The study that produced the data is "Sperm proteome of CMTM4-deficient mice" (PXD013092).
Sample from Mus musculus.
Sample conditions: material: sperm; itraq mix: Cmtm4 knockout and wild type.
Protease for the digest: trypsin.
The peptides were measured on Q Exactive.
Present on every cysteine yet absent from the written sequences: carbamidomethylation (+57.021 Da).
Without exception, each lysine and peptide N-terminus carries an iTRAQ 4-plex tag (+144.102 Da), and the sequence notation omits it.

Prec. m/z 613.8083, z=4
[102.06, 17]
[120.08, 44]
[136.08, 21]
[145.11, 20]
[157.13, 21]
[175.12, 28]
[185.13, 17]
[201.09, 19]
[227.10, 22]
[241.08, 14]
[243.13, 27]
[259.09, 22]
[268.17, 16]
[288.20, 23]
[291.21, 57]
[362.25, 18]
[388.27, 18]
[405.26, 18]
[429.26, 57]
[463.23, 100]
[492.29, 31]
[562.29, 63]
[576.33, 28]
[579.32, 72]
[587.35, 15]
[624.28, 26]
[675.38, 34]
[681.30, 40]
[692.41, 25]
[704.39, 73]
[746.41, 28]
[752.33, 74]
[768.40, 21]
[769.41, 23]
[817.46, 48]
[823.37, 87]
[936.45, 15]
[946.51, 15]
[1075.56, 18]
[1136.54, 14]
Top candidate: YSNN[Deamidated]GAALAELEEQAALVGSGSR, moderate, 80%; YSN[Deamidated]NGAALAELEEQAALVGSGSR, very weak, 15%
Too few site-determining ions to place the modification firmly.
Protein: A-kinase anchor protein 4 (Akap4, Q60662); Residues: 713-735; Species: Mus musculus
Fragment ions, assuming the first:
[102.06, 17] imm. E
[120.08, 44] n/a
[136.08, 21] imm. Y
[145.11, 20] intact tag
[157.13, 21] internal AL-CO
[175.12, 28] y1
[185.13, 17] internal AL
[201.09, 19] internal AE
[227.10, 22] n/a
[241.08, 14] internal EE-H2O
[243.13, 27] internal EL
[259.09, 22] internal EE
[268.17, 16] n/a
[288.20, 23] n/a
[291.21, 57] n/a
[362.25, 18] n/a
[388.27, 18] n/a
[405.26, 18] n/a
[429.26, 57] n/a
[463.23, 100] y5
[492.29, 31] n/a
[562.29, 63] y6
[576.33, 28] n/a
[579.32, 72] n/a
[587.35, 15] n/a
[624.28, 26] b4
[675.38, 34] y7
[681.30, 40] b5
[692.41, 25] n/a
[704.39, 73] n/a
[746.41, 28] y8
[752.33, 74] b6
[768.40, 21] n/a
[769.41, 23] n/a
[817.46, 48] n/a
[823.37, 87] b7
[936.45, 15] b8
[946.51, 15] n/a
[1075.56, 18] n/a
[1136.54, 14] b10